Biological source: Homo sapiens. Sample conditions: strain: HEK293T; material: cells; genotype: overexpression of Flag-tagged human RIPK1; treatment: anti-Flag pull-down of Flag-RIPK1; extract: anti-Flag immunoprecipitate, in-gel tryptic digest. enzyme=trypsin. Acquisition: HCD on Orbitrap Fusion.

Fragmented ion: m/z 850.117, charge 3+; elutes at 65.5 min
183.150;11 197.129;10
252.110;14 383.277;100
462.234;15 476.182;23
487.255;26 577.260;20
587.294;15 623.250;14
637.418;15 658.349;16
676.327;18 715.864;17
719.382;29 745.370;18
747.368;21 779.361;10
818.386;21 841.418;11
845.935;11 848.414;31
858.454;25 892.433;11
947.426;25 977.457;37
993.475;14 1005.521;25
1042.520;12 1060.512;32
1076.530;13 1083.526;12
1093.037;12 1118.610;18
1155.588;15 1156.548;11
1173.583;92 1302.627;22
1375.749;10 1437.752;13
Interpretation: ILRPGGC[+47.9847]LFLKEPVETAVDNNSK
Conf.: 85%
Monoisotopic mass: 2547.3003 Da; Cleavages seen: 14 of 22; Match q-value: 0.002; Measured neutral mass: 2547.329 Da; Order taken from the database: I1-R3, P4-C7, N20-K23
Matched peaks:
183.150;11 [n/a] 197.129;10 [internal PV]
252.110;14 [n/a] 383.277;100 [b3+]
462.234;15 [y4+] 476.182;23 [internal PGGC[+47.9847]L]
487.255;26 [n/a] 577.260;20 [y5+]
587.294;15 [y11++] 623.250;14 [internal PGGC[+47.9847]LF]
637.418;15 [n/a] 658.349;16 [n/a]
676.327;18 [y6+] 715.864;17 [y13++]
719.382;29 [n/a] 745.370;18 [b7+]
747.368;21 [y7+] 779.361;10 [n/a]
818.386;21 [n/a] 841.418;11 [b8-NH3+]
845.935;11 [y15++] 848.414;31 [y8+]
858.454;25 [b8+] 892.433;11 [n/a]
947.426;25 [n/a] 977.457;37 [y9+]
993.475;14 [n/a] 1005.521;25 [b9+]
1042.520;12 [n/a] 1060.512;32 [n/a]
1076.530;13 [y10+] 1083.526;12 [y20++]
1093.037;12 [n/a] 1118.610;18 [b10+]
1155.588;15 [n/a] 1156.548;11 [y11-NH3+]
1173.583;92 [y11+] 1302.627;22 [y12+]
1375.749;10 [b12+] 1437.752;13 [n/a]